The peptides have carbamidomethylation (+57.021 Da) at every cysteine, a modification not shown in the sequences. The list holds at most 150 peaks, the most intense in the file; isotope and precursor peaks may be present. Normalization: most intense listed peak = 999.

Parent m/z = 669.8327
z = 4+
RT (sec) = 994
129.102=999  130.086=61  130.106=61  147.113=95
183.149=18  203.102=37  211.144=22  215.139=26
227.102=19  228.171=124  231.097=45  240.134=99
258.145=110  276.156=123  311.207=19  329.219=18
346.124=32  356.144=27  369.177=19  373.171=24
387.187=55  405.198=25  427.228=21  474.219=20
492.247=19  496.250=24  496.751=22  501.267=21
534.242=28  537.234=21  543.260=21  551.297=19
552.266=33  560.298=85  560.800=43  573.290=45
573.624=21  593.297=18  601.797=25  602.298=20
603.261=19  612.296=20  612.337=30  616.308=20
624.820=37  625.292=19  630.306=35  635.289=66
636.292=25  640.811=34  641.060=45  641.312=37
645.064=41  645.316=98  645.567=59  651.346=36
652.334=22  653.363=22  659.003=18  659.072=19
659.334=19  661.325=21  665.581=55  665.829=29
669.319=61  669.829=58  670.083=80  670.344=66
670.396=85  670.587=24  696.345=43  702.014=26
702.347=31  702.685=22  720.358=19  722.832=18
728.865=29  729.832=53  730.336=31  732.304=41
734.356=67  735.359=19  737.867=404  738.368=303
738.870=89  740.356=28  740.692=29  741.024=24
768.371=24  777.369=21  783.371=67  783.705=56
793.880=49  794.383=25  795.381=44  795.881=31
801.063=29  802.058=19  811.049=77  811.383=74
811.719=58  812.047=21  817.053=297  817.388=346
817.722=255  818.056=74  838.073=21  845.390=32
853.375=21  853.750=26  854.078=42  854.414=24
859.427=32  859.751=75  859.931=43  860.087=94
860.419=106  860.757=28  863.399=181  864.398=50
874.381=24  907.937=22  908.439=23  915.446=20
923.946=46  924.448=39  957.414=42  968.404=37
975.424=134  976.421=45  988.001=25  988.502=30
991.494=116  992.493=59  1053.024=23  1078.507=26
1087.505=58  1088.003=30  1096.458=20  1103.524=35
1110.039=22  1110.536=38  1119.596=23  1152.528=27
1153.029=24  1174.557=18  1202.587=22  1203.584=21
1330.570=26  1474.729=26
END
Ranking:
1. VKTEDEKEKDPEEKKEVTEEEK [high]
Modifications: none; Elemental formula: C112H186N28O47; Precursor error: -0.3 ppm; Bonds covered: 20 of 21; Protein's organism: Homo sapiens; Neutral mass: 2675.302 Da
Peak annotations: [(129.102, "y1-H2O"), (130.086, "y1-NH3"), (130.106, "y1-H2O M+1"), (147.113, "y1"), (203.102, "y3^2"), (211.144, "b2-NH3"), (227.102, "PE internal"), (228.171, "b2"), (231.097, "TE internal"), (258.145, "y2-H2O"), (276.156, "y2"), (311.207, "b3-H2O"), (329.219, "b3"), (346.124, "TED internal"), (356.144, "PEE internal"), (373.171, "DEK internal"), (387.187, "y3-H2O"), (405.198, "y3"), (474.219, "KTED internal"), (492.247, "y12^3"), (496.250, "y8^2"), (496.751, "y8^2 M+1"), (501.267, "KEKD internal"), (534.242, "y4"), (551.297, "y9-H2O^2"), (560.298, "y9^2"), (560.800, "y9^2 M+1"), (573.290, "b5"), (601.797, "b10^2"), (602.298, "b10^2 M+1"), (612.337, "PEEKK internal"), (616.308, "y15^3"), (624.820, "y10^2"), (635.289, "y5"), (636.292, "y5 M+1"), (645.064, "y21^4"), (645.316, "y21^4 M+1"), (645.567, "y21^4 M+2"), (659.003, "y16^3"), (659.334, "y16^3 M+1"), (665.581, "p-NH3^4"), (665.829, "p-NH3^4 M+1"), (669.829, "p^4"), (670.083, "p^4 M+1"), (702.014, "y17^3"), (702.347, "y17^3 M+1"), (702.685, "y17^3 M+2"), (728.865, "y12-H2O^2"), (734.356, "y6"), (735.359, "y6 M+1"), (737.867, "y12^2"), (738.368, "y12^2 M+1"), (738.870, "y12^2 M+2"), (740.356, "y18^3"), (740.692, "y18^3 M+1"), (741.024, "y18^3 M+2"), (783.371, "y19^3"), (783.705, "y19^3 M+1"), (795.381, "y13^2"), (795.881, "y13^2 M+1"), (801.063, "b20^3"), (817.053, "y20^3"), (817.388, "y20^3 M+1"), (817.722, "y20^3 M+2"), (818.056, "y20^3 M+3"), (845.390, "y7-H2O"), (859.427, "y14^2"), (859.751, "y21^3"), (859.931, "y14^2 M+1"), (860.087, "y21^3 M+1"), (860.419, "y21^3 M+2"), (860.757, "y21^3 M+3"), (863.399, "y7"), (864.398, "y7 M+1"), (923.946, "y15^2"), (924.448, "y15^2 M+1"), (988.001, "y16^2"), (988.502, "y16^2 M+1"), (991.494, "y8"), (992.493, "y8 M+1"), (1110.039, "y18^2"), (1110.536, "y18^2 M+1"), (1119.596, "y9"), (1174.557, "y19^2"), (1202.587, "b10"), (1203.584, "b10 M+1"), (1474.729, "y12")]

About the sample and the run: The biological material was derived from Homo sapiens. The sample: clinical group: histologically normal; time: adult; material: natural killer cells; extract: SDS-PAGE gel protein fractionation; method: gel fractionation, LTQ Orbitrap Elite; fraction: 12. Enzyme: trypsin. Fragmented using HCD.